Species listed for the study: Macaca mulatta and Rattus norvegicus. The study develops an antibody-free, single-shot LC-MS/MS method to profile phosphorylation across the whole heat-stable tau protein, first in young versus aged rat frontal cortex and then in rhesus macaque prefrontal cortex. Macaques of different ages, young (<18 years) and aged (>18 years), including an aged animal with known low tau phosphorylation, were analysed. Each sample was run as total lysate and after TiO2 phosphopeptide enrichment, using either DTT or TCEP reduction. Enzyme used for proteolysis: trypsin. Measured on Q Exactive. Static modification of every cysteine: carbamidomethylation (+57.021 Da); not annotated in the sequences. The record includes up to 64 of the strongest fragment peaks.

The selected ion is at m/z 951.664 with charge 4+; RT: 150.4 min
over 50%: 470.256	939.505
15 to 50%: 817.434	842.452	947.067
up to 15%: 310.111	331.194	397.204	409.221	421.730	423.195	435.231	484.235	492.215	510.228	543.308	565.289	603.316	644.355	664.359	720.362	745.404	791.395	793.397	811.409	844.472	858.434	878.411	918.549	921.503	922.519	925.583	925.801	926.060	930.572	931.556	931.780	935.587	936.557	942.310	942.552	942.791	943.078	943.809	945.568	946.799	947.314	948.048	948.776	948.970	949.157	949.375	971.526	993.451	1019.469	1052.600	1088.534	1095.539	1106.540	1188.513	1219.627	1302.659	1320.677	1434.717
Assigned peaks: [(939.505, "y9"), (470.256, "y9²⁺"), (842.452, "y8"), (543.308, "y5"), (1219.627, "b12"), (1106.540, "b11"), (510.228, "b5"), (993.451, "b10"), (421.730, "y8²⁺"), (720.362, "b7"), (791.395, "b8"), (745.404, "y7"), (921.503, "y9-H2O"), (1320.677, "b13"), (397.204, "int. PPTT"), (1434.717, "b14"), (644.355, "y6"), (492.215, "b5-H2O"), (310.111, "b3"), (1052.600, "y10"), (423.195, "b4"), (484.235, "int. PLASD"), (565.289, "int. PPTTPA"), (1302.659, "b13-H2O"), (1088.534, "b11-H2O")]
Best hit: GHDLSPLASDILTNTS[Phospho]GS[Phospho]MDEGDDYLPPTTPAVEK (very low, 30%) / GHDLSPLASDILTNT[Phospho]SGS[Phospho]MDEGDDYLPPTTPAVEK (very low, 15%) / GHDLSPLASDILTNT[Phospho]S[Phospho]GSMDEGDDYLPPTTPAVEK (very low, 15%) / GHDLSPLASDILTNTS[Phospho]GSMDEGDDY[Phospho]LPPTTPAVEK (very low, 15%)
The doubt is over which residue is modified.